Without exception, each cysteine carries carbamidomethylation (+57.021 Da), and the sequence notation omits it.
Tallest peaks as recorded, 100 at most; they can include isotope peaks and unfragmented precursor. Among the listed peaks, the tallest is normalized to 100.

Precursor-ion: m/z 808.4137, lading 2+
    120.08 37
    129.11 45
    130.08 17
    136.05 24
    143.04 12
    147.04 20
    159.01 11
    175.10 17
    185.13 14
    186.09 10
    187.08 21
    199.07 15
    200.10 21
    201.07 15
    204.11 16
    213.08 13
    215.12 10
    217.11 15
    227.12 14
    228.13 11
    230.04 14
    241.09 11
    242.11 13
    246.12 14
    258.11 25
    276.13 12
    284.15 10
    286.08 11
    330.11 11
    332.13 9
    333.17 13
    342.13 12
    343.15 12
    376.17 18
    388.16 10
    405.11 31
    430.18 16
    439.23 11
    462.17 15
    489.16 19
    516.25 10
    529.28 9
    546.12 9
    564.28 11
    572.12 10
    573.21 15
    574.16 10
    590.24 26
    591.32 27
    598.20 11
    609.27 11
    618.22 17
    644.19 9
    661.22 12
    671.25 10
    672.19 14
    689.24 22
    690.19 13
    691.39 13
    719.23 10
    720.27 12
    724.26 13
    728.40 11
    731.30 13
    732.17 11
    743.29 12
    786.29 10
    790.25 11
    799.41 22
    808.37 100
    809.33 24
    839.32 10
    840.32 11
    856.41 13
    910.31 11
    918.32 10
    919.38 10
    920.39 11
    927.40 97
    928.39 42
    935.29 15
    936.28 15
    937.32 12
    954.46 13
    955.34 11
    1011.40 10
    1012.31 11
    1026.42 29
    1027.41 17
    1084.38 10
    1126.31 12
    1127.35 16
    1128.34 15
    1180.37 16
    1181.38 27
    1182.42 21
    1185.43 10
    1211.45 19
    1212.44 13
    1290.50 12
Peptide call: CPFGQVPVLELGDGK
How sure: 99%
Modified residues: only the fixed ones
Formula: C72H114N18O22S
Monoisotopic mass: 1614.8076 Da
Mass error: +3.3 ppm
Measured neutral mass: 1614.813 Da
Peak labels: 147.04 is y1 +K | 204.11 is y2 +G | 376.17 is y4 +GD | 489.16 is y5 +L | 618.22 is y6 +E | 731.30 is y7 +L | 927.40 is y9 +PV | 1026.42 is y10 +V | 728.40 is y14^2+ | 258.11 is b2 +CP | 405.11 is b3 +F | 462.17 is b4 +G | 590.24 is b5 +Q | 689.24 is b6 +V | 786.29 is b7 +P | 129.11 is y1-18 | 187.08 is y2-17 | 572.12 is b5-18 | 573.21 is b5-17 | 671.25 is b6-18 | 672.19 is b6-17 | 230.04 is a2 | 661.22 is a6 | 799.41 is prec-18^2+ | 120.08 is imm(F) | 928.39 is y9 isotope | 1027.41 is y10 isotope

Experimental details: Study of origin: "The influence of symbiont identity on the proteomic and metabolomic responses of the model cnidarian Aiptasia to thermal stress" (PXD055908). Derived from Exaiptasia diaphana. Recorded for this sample: material: host tissue fraction (symbionts removed). enzyme=trypsin. The mass spectrometer used was Orbitrap Fusion Lumos, with HCD as the fragmentation method. Expect fragment mass errors of up to 0.5 m/z.